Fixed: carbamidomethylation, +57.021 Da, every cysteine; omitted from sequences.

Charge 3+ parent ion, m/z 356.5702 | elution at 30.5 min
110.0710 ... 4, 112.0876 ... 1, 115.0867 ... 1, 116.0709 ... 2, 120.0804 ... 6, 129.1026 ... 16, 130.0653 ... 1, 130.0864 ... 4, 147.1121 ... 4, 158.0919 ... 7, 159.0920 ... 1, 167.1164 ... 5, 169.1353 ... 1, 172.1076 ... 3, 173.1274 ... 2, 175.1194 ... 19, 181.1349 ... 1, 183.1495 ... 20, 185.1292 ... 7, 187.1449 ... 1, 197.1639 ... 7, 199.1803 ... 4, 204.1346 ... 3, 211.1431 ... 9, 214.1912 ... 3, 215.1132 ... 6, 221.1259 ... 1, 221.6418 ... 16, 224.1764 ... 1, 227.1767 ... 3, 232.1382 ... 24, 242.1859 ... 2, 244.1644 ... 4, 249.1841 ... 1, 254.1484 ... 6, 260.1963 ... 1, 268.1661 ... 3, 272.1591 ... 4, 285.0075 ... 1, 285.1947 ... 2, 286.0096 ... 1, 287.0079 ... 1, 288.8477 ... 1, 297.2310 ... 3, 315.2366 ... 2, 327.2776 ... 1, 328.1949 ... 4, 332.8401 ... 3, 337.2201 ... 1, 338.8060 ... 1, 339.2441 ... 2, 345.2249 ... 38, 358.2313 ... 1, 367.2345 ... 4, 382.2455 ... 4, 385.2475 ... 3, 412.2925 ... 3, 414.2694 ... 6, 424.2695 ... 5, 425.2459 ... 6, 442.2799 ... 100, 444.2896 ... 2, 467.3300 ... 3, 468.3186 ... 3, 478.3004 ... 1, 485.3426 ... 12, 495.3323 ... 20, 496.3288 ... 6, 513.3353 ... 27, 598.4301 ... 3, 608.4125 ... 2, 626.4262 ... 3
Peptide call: KILGTIPLGR
Reliability: 0.99
Competing matches: none close
Chemical formula: C49H90N14O12; Calculated monoisotopic mass: 1066.6863 Da; Intensity explained: 74%; Backbone bonds with an ion: 7 of 9; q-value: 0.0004; Stretches of unproven order: K1-I2, L3-G4
Fragment assignments: 112.09 imm R-NH3 | 158.09 y1-NH3+ | 169.14 b3-H2O++ | 175.12 y1+ | 183.15 int(IP-CO) | 199.18 int(IL-CO) | 211.14 int(IP) | 214.19 a2+ | 215.11 y2-NH3+ | 221.64 y4++ | 224.18 b2-H2O+ | 227.18 int(IL) | 232.14 y2+ | 242.19 b2+ | 254.15 int(LGT-H2O) | 268.17 int(PLG) | 272.16 int(LGT) | 327.28 a3+ | 328.19 y3-NH3+ | 345.22 y3+ | 385.25 int(ILGT) | 412.29 b4+ | 424.27 y4-H2O+ | 425.25 y4-NH3+ | 442.28 y4+ | 485.34 a5+ | 495.33 b5-H2O+ | 513.34 b5+ | 598.43 a6+ | 608.41 b6-H2O+ | 626.43 b6+

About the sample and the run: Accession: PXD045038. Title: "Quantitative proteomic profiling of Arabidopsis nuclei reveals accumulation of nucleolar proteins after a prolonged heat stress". Sample from Arabidopsis thaliana. Digested with trypsin. The mass spectrometer was Q Exactive Plus.